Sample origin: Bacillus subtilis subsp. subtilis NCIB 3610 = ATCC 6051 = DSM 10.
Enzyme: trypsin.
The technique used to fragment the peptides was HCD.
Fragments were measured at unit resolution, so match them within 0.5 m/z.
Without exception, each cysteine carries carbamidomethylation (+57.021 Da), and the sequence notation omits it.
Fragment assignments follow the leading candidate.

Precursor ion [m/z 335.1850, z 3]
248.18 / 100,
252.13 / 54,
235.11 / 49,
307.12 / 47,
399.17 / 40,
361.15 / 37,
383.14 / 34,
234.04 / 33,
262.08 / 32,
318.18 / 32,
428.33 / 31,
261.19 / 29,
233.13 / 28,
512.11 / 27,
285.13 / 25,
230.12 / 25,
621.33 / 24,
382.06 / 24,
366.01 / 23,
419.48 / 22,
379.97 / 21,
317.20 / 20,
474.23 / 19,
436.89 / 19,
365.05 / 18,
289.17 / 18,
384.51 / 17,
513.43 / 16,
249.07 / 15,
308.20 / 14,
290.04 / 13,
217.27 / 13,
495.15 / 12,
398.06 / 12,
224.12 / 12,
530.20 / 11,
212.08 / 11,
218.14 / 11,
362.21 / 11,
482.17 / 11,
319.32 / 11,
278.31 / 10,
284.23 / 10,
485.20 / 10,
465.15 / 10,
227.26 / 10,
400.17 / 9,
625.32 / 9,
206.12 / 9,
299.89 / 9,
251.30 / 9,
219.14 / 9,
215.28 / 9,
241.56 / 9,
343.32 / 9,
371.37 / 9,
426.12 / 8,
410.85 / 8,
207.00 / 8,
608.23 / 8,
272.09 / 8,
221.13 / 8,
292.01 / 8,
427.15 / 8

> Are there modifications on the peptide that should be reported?
No, nothing to report.

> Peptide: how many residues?
It contains 8 residues.

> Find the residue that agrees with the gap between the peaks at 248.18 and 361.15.
Gap of 112.97 observed, consistent with residue mass 113.08 for leucine or isoleucine (L/I).

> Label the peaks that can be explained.
248.18  y2
361.15  y3
474.23  y4
621.33  y5
436.89  y7²⁺
383.14  b3
530.20  b4
230.12  y2-H2O
365.05  b3-H2O
362.21  y3+i

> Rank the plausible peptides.
MNHFLLTK (firm)